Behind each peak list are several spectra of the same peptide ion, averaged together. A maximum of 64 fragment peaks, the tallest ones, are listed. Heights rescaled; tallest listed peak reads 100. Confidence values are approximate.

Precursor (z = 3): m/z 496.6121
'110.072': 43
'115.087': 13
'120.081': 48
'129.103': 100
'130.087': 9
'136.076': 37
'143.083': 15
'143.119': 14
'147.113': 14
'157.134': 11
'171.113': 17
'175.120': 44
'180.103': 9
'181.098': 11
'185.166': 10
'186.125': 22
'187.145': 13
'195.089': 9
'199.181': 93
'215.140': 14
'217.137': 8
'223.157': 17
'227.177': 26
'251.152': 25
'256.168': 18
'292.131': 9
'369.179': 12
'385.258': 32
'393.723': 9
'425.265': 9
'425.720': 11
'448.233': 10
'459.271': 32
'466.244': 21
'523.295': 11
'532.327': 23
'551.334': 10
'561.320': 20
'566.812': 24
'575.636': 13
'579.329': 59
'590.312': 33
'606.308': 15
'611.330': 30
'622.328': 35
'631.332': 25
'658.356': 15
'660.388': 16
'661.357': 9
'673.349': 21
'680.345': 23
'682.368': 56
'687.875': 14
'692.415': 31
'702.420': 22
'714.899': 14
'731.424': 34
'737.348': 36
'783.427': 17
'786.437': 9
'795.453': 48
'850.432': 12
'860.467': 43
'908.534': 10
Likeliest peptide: LLESGKEAQFPLR - 99%
Molecular formula: C67H110N18O20 | Calculated monoisotopic mass: 1486.8144 Da | Bonds covered: 10 of 12 | Protein: Endolytic murein transglycosylase (mltG, P28306) | Organism: Escherichia coli
Assigned peaks: 199.18 (a2), 120.08 (immonium F), 175.12 (y1), 860.47 (y7), 622.33 (y11-H2O++), 731.42 (y6), 385.26 (y3), 227.18 (b2), 631.33 (y11++), 566.81 (y10++), 532.33 (y4), 660.39 (y5), 687.88 (y12++), 523.30 (y9++)

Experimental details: The material is from Escherichia coli. Fragmentation: HCD.